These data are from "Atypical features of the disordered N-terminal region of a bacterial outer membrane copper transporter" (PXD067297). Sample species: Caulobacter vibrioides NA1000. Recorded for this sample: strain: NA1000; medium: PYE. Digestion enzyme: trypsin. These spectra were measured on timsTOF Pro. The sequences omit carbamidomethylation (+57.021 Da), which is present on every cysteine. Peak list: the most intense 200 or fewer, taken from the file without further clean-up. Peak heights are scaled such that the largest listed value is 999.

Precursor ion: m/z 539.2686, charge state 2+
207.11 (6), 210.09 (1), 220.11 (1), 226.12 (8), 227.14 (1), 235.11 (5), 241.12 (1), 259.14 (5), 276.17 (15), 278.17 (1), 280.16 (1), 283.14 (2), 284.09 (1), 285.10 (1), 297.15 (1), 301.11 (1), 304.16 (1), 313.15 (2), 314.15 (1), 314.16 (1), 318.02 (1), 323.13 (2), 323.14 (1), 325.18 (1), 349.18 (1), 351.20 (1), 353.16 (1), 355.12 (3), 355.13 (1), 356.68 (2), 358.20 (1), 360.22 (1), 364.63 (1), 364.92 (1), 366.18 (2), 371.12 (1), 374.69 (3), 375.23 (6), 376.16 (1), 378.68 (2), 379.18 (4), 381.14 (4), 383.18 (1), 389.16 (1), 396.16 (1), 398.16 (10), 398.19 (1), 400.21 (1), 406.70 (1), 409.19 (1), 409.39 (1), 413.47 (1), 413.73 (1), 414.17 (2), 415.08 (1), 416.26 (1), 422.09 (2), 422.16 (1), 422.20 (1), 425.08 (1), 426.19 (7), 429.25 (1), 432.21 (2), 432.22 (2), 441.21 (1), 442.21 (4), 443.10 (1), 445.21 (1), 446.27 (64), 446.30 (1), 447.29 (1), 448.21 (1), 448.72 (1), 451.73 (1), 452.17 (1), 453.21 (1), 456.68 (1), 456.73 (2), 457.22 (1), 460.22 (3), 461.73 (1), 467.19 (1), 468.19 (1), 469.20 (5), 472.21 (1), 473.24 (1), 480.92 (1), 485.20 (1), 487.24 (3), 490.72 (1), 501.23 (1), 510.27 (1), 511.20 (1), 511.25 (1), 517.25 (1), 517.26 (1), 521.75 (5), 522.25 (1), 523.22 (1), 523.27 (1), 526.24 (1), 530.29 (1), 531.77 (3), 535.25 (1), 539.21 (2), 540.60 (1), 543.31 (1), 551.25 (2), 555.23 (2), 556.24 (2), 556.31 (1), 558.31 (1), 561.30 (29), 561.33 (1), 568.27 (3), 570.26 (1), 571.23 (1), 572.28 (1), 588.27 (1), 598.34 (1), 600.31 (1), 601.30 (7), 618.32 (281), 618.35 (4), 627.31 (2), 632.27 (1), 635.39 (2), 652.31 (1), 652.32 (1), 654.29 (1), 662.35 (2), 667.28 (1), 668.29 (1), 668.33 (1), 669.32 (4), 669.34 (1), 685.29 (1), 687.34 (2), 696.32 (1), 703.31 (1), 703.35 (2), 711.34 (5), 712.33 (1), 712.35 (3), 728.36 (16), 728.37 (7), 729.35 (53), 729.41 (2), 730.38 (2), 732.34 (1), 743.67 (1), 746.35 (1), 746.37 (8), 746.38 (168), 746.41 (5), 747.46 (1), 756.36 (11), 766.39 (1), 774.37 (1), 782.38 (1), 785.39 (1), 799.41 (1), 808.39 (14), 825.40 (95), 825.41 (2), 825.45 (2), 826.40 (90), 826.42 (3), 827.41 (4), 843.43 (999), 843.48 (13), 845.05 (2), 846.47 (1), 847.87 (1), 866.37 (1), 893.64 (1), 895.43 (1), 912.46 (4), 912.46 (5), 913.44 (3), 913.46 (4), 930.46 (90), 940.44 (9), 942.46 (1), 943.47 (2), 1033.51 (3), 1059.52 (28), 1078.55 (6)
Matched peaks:
  207.11 a2
  226.12 int(PQ)
  235.11 b2
  259.14 y2-17
  276.17 y2
  301.11 int(QGD)
  304.16 a3
  313.15 int(SPQ)
  314.15 b3-18
  375.23 y3
  398.16 int(PQGD)
  432.22 a4
  442.21 b4-18
  446.27 y4
  456.73 y9-18^2+
  457.22 y9-17^2+
  460.22 b4
  469.20 int(PQGDA)
  561.30 y5
  568.27 int(PQGDAV)
  600.31 y6-18
  601.30 y6-17
  618.32 y6
  632.27 b6
  685.29 b7-18
  728.36 y7-18
  729.35 y7-17
  746.38 y7
  825.41 y8-18
  843.43 y8
  912.46 y9-18
  913.44 y9-17
  913.46 y9-18 isotope
  930.46 y9
Putative IDs:
1) FSPQGDAVTR - confident
Modified residues: none | Calculated mass: 1076.5251 Da | Precursor error: -2.2 ppm | Explained intensity: 78% | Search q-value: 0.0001 | Protein match: D-xylonolactone lactonase (xylC, Q9A9Z1) | Residues: 218-227 | Organism: Caulobacter vibrioides | Observed mass: 1076.523 Da